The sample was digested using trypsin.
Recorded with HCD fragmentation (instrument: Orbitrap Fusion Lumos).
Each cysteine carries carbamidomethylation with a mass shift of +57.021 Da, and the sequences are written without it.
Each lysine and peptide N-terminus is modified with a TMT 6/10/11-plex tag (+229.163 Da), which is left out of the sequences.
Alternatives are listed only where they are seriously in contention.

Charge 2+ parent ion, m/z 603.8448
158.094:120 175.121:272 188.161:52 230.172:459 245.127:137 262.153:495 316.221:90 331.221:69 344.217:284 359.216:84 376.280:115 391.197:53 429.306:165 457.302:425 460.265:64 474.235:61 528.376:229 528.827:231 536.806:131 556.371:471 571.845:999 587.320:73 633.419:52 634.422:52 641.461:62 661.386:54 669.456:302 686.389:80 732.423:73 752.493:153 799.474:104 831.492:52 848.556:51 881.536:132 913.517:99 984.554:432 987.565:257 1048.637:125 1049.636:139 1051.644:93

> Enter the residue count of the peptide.
The peptide has 8 residues.

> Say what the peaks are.
175.121 [y1 +R]; 262.153 [y2 +S]; 391.197 [y3 +E]; 344.217 [b1 +N]; 457.302 [b2 +L]; 556.371 [b3 +V]; 669.456 [b4 +L]; 158.094 [y1-NH3]; 245.127 [y2-NH3]; 474.235 [y4-CH4SO]; 587.320 [y5-CH4SO]; 686.389 [y6-CH4SO]; 752.493 [b5-CH4SO]; 799.474 [b5-NH3]; 881.536 [b6-CH4SO]; 316.221 [a1]; 429.306 [a2]; 528.376 [a3]; 641.461 [a4]; 571.845 [p-CH4SO++]; 230.172 [tag ion]

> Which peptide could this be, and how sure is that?
NLVLM[Oxidation]ESR
Assignment confidence: 99%

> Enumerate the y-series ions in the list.
y1, y2 and y3.

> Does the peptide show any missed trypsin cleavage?
Zero missed sites.